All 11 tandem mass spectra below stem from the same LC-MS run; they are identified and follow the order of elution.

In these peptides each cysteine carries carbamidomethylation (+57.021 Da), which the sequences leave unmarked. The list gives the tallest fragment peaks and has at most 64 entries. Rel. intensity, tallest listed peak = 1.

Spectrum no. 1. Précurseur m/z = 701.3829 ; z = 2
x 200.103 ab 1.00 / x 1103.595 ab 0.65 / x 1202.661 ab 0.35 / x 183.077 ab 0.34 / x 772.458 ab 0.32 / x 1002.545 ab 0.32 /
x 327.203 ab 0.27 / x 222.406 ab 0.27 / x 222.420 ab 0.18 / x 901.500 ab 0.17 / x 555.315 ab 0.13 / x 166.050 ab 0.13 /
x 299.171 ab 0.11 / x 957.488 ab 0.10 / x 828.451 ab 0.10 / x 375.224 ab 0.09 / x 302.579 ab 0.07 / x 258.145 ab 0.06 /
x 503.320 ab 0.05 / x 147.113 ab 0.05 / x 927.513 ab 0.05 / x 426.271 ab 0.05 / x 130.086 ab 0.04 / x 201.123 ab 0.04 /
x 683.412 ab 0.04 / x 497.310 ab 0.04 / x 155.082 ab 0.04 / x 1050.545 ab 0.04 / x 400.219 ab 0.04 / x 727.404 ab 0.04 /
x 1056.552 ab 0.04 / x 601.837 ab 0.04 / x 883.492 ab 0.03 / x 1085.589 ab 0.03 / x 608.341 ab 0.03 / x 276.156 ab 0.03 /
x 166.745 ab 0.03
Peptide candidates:
1) AQVTTEAPTKVEK [99%]
Annotation:
- 147.113: y(1)
- 276.156: y(2)
- 375.224: y(3)
- 503.320: y(4)
- 772.458: y(7)
- 901.500: y(8)
- 1002.545: y(9)
- 1103.595: y(10)
- 1202.661: y(11)
- 601.837: y(11)^2
- 200.103: b(2)
- 299.171: b(3)
- 400.219: b(4)
- 130.086: y(1)-NH3
- 258.145: y(2)-H2O
- 683.412: y(6)-H2O
- 883.492: y(8)-H2O
- 1085.589: y(10)-H2O
- 183.077: b(2)-NH3
- 201.123: internal-VT
- 327.203: internal-PTK
- 426.271: internal-PTKV
- 555.315: internal-PTKVE

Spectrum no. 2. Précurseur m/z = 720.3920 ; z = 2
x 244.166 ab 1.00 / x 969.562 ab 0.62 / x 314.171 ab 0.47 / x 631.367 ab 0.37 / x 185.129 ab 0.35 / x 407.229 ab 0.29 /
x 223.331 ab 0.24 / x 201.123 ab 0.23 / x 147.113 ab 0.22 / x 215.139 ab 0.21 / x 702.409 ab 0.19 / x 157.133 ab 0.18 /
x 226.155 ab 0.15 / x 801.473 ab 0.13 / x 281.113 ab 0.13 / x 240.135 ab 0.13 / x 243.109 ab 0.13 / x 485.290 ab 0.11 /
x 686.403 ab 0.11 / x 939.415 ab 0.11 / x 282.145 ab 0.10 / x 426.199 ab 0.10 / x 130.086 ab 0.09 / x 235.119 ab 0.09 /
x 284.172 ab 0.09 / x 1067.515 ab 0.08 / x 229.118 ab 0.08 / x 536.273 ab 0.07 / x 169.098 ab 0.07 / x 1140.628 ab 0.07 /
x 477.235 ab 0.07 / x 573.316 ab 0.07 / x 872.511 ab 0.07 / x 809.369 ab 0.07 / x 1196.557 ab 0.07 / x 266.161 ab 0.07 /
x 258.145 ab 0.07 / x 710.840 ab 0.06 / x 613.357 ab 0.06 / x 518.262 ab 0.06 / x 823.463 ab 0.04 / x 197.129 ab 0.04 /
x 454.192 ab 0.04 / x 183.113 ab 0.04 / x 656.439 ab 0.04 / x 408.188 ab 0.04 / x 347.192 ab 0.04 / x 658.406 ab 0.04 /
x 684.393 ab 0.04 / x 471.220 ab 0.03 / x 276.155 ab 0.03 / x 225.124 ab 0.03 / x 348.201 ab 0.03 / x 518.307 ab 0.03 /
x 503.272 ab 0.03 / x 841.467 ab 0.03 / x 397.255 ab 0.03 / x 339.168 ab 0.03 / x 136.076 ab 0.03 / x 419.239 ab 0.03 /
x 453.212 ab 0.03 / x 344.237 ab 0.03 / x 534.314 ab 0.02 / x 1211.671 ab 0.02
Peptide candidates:
1) EVAGNPAVAPHLHK [99%]
Annotation:
- 147.113: y(1)
- 284.172: y(2)
- 397.255: y(3)
- 534.314: y(4)
- 631.367: y(5)
- 702.409: y(6)
- 801.473: y(7)
- 872.511: y(8)
- 969.562: y(9)
- 485.290: y(9)^2
- 1140.628: y(11)
- 1211.671: y(12)
- 229.118: b(2)
- 471.220: b(5)
- 130.086: y(1)-NH3
- 266.161: y(2)-H2O
- 282.145: b(3)-H2O
- 339.168: b(4)-H2O
- 453.212: b(5)-H2O
- 454.192: b(5)-NH3
- 201.123: a(2)
- 243.109: internal-AGN
- 348.201: internal-PHL
- 419.239: internal-APHL
- 573.316: internal-PAVAPH

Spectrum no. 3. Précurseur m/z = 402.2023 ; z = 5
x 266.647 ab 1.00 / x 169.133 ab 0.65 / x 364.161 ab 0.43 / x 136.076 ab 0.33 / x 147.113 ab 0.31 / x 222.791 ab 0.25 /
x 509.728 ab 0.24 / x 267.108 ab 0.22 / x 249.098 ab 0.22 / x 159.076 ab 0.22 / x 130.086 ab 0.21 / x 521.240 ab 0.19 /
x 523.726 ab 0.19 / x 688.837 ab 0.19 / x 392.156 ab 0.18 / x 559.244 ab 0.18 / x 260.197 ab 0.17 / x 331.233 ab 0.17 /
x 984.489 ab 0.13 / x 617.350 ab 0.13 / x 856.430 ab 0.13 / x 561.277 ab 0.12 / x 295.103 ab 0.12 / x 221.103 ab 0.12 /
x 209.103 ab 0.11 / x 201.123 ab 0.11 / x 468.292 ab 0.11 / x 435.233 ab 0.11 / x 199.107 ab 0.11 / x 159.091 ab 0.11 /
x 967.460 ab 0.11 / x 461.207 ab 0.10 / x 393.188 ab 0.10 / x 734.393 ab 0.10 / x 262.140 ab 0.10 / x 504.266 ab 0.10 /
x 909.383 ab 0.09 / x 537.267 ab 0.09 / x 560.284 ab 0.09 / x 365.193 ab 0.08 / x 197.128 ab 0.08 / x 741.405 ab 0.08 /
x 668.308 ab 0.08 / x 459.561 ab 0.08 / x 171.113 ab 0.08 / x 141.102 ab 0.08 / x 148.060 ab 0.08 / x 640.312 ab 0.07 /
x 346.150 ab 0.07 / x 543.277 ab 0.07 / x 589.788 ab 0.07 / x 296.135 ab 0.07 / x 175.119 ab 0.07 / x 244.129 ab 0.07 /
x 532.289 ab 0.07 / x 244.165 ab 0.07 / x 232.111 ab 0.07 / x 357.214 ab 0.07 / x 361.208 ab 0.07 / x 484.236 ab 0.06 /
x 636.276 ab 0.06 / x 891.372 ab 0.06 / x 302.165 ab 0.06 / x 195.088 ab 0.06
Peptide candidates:
1) APEHPVPTGHQDSWHALK [99%]
Annotation:
- 147.113: y(1)
- 260.197: y(2)
- 331.233: y(3)
- 468.292: y(4)
- 741.405: y(6)
- 856.430: y(7)
- 984.489: y(8)
- 561.277: y(9)^2
- 589.788: y(10)^2
- 640.312: y(11)^2
- 688.837: y(12)^2
- 459.561: y(12)^3
- 130.086: y(1)-NH3
- 967.460: y(8)-NH3
- 484.236: y(8)-NH3^2
- 668.308: b(13)-H2O^2
- 141.102: a(2)
- 296.135: internal-TGH
- 346.150: internal-PEH-H2O
- 364.161: internal-PEH
- 393.188: internal-PTGH
- 560.284: internal-PEHPV
- 636.276: internal-PTGHQD
- 159.091: immonium W

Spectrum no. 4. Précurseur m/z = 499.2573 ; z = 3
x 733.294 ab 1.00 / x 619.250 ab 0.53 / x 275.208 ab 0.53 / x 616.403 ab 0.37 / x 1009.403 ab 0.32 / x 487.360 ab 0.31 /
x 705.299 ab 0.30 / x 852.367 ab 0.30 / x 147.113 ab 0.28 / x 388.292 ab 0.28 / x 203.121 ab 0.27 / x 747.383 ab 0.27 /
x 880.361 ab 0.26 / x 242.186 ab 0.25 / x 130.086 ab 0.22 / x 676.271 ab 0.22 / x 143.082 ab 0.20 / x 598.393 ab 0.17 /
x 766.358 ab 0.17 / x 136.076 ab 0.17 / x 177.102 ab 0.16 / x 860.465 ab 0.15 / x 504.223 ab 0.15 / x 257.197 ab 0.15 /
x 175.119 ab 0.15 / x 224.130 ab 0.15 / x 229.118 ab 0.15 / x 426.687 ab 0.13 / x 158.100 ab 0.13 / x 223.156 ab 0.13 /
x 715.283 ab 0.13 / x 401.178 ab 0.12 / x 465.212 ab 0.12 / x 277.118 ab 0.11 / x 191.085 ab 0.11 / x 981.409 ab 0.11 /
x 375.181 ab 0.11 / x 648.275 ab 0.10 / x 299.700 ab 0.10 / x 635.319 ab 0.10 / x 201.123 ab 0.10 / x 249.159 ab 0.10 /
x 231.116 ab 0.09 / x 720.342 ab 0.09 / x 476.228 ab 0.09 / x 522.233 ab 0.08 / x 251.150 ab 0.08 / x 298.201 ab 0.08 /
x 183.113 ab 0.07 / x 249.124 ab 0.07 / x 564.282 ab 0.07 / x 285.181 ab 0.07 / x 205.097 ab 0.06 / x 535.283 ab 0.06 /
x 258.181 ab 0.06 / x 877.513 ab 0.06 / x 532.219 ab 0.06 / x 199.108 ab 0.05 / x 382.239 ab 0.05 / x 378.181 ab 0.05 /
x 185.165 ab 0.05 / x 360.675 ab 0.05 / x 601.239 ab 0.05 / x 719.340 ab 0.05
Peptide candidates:
1) SMREDGGFEVIKK [99%]
Annotation:
- 147.113: y(1)
- 275.208: y(2)
- 388.292: y(3)
- 487.360: y(4)
- 616.403: y(5)
- 382.239: y(6)^2
- 877.513: y(8)
- 375.181: b(3)
- 504.223: b(4)
- 619.250: b(5)
- 676.271: b(6)
- 733.294: b(7)
- 880.361: b(8)
- 1009.403: b(9)
- 130.086: y(1)-NH3
- 257.197: y(2)-H2O
- 258.181: y(2)-NH3
- 598.393: y(5)-H2O
- 299.700: y(5)-H2O^2
- 601.239: b(5)-H2O
- 715.283: b(7)-H2O
- 191.085: a(2)
- 476.228: a(4)
- 648.275: a(6)
- 705.299: a(7)
- 852.367: a(8)
- 981.409: a(9)
- 177.102: internal-GF-CO
- 201.123: internal-EV-CO
- 205.097: internal-GF
- 229.118: internal-EV
- 242.186: internal-IK
- 249.124: internal-FE-CO
- 277.118: internal-FE
- 401.178: internal-RED
- 532.219: internal-MRED

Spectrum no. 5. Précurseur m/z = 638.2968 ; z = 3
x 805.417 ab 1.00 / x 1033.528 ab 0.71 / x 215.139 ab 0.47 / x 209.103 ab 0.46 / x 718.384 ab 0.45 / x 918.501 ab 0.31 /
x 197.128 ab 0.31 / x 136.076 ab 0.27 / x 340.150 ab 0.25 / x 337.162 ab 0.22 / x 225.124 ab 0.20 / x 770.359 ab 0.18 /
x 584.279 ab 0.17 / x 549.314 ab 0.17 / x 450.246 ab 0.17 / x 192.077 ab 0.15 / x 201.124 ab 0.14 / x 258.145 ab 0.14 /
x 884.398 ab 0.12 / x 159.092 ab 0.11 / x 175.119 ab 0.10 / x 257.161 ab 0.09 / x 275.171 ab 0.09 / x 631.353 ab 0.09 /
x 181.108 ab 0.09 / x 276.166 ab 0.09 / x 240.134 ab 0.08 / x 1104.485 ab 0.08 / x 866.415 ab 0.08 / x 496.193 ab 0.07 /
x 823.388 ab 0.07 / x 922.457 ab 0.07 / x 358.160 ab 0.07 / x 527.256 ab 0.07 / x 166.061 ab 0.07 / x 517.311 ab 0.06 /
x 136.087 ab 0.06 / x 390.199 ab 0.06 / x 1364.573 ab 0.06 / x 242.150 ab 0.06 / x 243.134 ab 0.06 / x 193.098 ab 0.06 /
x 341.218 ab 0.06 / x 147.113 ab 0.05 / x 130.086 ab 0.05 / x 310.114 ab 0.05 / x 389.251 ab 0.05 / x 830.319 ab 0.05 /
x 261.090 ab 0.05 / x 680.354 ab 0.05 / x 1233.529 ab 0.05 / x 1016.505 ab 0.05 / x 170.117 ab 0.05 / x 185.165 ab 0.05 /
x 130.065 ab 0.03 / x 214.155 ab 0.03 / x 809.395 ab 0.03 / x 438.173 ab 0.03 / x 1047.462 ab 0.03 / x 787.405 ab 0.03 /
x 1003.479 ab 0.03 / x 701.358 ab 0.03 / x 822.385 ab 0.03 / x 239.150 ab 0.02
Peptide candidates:
1) AHQLVMEGYNWGHDQK [99%]
Annotation:
- 147.113: y(1)
- 275.171: y(2)
- 390.199: y(3)
- 527.256: y(4)
- 584.279: y(5)
- 770.359: y(6)
- 884.398: y(7)
- 1047.462: y(8)
- 1104.485: y(9)
- 1233.529: y(10)
- 1364.573: y(11)
- 209.103: b(2)
- 337.162: b(3)
- 450.246: b(4)
- 549.314: b(5)
- 680.354: b(6)
- 809.395: b(7)
- 866.415: b(8)
- 130.086: y(1)-NH3
- 257.161: y(2)-H2O
- 258.145: y(2)-NH3
- 181.108: a(2)
- 310.114: internal-GHD
- 341.218: internal-QLV
- 438.173: internal-GHDQ
- 496.193: internal-WGHD
- 136.076: immonium Y
- 159.092: immonium W

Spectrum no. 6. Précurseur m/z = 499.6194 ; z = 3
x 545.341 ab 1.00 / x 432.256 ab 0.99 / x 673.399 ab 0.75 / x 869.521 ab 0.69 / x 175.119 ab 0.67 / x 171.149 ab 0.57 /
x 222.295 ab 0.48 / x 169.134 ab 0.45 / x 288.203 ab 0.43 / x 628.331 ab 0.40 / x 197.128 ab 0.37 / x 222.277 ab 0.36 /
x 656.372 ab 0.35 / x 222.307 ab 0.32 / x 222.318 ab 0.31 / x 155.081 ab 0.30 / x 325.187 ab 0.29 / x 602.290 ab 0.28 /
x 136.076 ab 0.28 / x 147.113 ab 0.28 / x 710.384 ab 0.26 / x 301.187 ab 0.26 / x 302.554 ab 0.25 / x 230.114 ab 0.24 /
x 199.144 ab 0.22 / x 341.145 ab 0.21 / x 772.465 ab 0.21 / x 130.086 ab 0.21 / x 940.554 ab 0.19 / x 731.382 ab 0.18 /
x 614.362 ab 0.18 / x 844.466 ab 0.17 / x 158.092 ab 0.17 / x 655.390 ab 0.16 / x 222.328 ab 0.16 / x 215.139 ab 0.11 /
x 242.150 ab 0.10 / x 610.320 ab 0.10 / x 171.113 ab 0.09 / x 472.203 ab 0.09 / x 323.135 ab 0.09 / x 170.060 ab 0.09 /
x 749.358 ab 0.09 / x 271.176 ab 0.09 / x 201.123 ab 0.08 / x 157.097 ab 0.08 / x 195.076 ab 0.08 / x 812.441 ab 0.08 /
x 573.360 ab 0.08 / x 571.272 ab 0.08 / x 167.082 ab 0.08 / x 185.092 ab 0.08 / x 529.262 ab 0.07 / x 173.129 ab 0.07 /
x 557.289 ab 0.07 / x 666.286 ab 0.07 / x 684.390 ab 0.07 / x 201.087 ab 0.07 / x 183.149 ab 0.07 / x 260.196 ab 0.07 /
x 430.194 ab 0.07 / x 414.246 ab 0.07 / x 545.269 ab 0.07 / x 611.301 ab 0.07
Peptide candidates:
1) VVETQAPVQLGSLR [99%]
Annotation:
- 175.119: y(1)
- 288.203: y(2)
- 432.256: y(4)
- 545.341: y(5)
- 673.399: y(6)
- 772.465: y(7)
- 869.521: y(8)
- 940.554: y(9)
- 199.144: b(2)
- 557.289: b(5)
- 628.331: b(6)
- 158.092: y(1)-NH3
- 271.176: y(2)-NH3
- 414.246: y(4)-H2O
- 655.390: y(6)-H2O
- 656.372: y(6)-NH3
- 610.320: b(6)-H2O
- 611.301: b(6)-NH3
- 171.149: a(2)
- 169.134: internal-PV-CO
- 171.113: internal-LG
- 173.129: internal-SL-CO
- 197.128: internal-PV
- 201.123: internal-SL
- 230.114: internal-TQ
- 242.150: internal-QL
- 325.187: internal-PVQ
- 430.194: internal-ETQA

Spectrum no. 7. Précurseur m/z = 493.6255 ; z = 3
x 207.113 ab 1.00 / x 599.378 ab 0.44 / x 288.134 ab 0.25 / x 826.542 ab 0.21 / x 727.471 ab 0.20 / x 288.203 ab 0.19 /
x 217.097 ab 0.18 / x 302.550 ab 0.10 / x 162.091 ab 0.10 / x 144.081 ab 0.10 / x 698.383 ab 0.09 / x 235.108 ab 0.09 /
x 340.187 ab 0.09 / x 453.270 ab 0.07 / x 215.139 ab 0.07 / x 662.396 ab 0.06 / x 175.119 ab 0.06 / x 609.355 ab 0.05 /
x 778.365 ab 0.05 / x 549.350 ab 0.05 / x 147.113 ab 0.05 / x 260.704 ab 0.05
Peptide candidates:
1) SFFSAIVKPELLK [99%]
Annotation:
- 147.113: y(1)
- 599.378: y(5)
- 727.471: y(6)
- 826.542: y(7)
- 549.350: y(10)^2
- 235.108: b(2)
- 217.097: b(2)-H2O
- 207.113: a(2)
- 340.187: internal-PEL
- 453.270: internal-PELL

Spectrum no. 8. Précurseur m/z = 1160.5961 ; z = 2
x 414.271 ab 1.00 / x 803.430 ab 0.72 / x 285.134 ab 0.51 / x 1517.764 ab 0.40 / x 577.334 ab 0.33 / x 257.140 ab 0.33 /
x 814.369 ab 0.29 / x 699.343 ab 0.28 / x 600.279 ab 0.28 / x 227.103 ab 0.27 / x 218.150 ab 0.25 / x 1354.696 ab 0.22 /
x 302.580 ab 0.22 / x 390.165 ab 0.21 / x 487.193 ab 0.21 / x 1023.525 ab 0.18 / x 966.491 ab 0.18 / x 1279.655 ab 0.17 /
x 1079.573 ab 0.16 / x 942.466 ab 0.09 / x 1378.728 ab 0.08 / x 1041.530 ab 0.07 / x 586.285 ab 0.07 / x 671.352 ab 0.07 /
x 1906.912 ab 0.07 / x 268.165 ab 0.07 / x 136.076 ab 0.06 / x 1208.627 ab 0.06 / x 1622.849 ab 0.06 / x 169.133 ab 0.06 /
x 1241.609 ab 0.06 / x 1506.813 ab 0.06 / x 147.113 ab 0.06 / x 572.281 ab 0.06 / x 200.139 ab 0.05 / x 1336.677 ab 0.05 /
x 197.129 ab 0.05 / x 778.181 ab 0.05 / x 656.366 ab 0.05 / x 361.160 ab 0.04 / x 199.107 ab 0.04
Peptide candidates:
1) HFSDLVDKVAELYPEYPVAK [99%]
Annotation:
- 147.113: y(1)
- 218.150: y(2)
- 414.271: y(4)
- 577.334: y(5)
- 803.430: y(7)
- 966.491: y(8)
- 1079.573: y(9)
- 1208.627: y(10)
- 1279.655: y(11)
- 1378.728: y(12)
- 1506.813: y(13)
- 285.134: b(2)
- 487.193: b(4)
- 600.279: b(5)
- 699.343: b(6)
- 814.369: b(7)
- 942.466: b(8)
- 1041.530: b(9)
- 1241.609: b(11)
- 1354.696: b(12)
- 1517.764: b(13)
- 1906.912: b(16)
- 200.139: y(2)-H2O
- 1023.525: b(9)-H2O
- 1336.677: b(12)-H2O
- 257.140: a(2)
- 572.281: a(5)
- 671.352: a(6)
- 169.133: internal-PV-CO
- 197.129: internal-PV
- 199.107: internal-PE-CO
- 227.103: internal-PE
- 268.165: internal-PVA
- 390.165: internal-YPE
- 586.285: internal-PEYPV
- 136.076: immonium Y

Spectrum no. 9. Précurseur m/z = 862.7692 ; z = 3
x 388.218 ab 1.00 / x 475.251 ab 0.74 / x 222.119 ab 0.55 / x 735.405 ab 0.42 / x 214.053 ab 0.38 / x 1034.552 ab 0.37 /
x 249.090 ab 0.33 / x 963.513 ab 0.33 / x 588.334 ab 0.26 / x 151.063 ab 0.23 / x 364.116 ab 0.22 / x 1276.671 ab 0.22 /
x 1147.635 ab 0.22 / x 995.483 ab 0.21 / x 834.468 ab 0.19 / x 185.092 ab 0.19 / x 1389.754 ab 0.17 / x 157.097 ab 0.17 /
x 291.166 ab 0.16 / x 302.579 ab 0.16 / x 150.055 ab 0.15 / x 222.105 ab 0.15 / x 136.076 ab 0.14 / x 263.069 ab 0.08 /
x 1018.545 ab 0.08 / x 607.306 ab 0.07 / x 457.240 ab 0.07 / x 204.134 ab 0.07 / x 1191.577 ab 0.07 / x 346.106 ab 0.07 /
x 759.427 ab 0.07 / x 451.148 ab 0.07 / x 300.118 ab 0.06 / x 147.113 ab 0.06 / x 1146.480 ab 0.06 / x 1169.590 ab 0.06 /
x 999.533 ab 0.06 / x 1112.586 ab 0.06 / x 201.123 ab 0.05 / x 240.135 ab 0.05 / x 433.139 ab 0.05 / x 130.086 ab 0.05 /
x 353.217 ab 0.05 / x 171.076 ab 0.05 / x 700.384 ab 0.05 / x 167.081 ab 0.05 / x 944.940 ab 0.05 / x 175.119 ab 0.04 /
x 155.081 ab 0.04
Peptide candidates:
1) TM[Oxidation]DSTSLTSEKLELAEVFLSPSGK [99%]
Annotation:
- 147.113: y(1)
- 204.134: y(2)
- 291.166: y(3)
- 388.218: y(4)
- 475.251: y(5)
- 588.334: y(6)
- 735.405: y(7)
- 834.468: y(8)
- 963.513: y(9)
- 1034.552: y(10)
- 1147.635: y(11)
- 1276.671: y(12)
- 1389.754: y(13)
- 759.427: y(14)^2
- 1169.590: y(22)^2
- 249.090: b(2)
- 364.116: b(3)
- 451.148: b(4)
- 130.086: y(1)-NH3
- 457.240: y(5)-H2O
- 185.092: b(2)-CH4SO
- 300.118: b(3)-CH4SO
- 346.106: b(3)-H2O
- 433.139: b(4)-H2O
- 201.123: internal-SL
- 263.069: internal-M[Oxidation]D

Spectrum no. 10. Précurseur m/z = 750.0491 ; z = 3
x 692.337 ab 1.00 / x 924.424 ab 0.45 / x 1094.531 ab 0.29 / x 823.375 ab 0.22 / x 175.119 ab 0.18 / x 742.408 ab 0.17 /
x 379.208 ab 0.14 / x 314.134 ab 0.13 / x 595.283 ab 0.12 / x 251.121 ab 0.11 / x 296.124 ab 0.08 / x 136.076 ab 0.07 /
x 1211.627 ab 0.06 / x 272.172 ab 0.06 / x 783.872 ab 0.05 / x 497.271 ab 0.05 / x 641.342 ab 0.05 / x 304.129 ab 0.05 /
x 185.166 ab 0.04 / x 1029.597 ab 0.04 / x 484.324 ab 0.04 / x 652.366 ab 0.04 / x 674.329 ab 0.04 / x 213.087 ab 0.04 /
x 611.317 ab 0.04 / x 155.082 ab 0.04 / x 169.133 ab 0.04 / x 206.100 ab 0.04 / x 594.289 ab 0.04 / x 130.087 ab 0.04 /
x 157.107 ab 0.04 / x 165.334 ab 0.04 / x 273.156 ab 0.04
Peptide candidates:
1) AGATTLNIPDTVGITMPSEFGR [90%]
Annotation:
- 175.119: y(1)
- 379.208: y(3)
- 595.283: y(5)
- 692.337: y(6)
- 823.375: y(7)
- 924.424: y(8)
- 1094.531: y(10)
- 742.408: b(8)
- 1211.627: b(13)
- 157.107: y(1)-H2O
- 674.329: y(6)-H2O
- 497.271: b(6)-H2O
- 611.317: b(7)-H2O
- 213.087: internal-PD
- 296.124: internal-PDT-H2O
- 314.134: internal-PDT

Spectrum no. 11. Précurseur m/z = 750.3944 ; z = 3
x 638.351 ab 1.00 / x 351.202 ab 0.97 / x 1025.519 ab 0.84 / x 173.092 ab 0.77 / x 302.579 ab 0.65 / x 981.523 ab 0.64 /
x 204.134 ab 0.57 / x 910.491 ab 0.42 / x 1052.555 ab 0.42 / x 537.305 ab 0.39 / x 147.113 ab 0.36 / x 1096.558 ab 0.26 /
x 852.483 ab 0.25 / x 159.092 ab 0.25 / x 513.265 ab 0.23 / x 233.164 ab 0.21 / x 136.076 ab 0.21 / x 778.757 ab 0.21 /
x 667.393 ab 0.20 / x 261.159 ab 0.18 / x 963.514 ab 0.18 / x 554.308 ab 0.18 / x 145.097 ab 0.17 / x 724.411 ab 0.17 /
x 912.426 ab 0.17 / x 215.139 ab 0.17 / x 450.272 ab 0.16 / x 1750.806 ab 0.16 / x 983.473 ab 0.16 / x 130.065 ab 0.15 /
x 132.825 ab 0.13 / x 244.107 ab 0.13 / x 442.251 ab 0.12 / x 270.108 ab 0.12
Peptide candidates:
1) IFVHGLGWDATAETLTSVFGK [99%]
Annotation:
- 147.113: y(1)
- 204.134: y(2)
- 351.202: y(3)
- 450.272: y(4)
- 537.305: y(5)
- 638.351: y(6)
- 852.483: y(8)
- 981.523: y(9)
- 1052.555: y(10)
- 261.159: b(2)
- 554.308: b(5)
- 667.393: b(6)
- 724.411: b(7)
- 910.491: b(8)
- 1025.519: b(9)
- 513.265: b(9)^2
- 1096.558: b(10)
- 963.514: y(9)-H2O
- 233.164: a(2)
- 145.097: internal-AT-CO
- 173.092: internal-AT
- 215.139: internal-TL
- 244.107: internal-GW
- 159.092: immonium W

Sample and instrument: Species sampled: Cajanus cajan. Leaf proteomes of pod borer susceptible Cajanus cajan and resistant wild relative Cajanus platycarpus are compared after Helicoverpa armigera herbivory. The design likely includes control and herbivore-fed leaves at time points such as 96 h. The sample: material: leaf. Proteolysis: trypsin. Spectra from Q Exactive HF.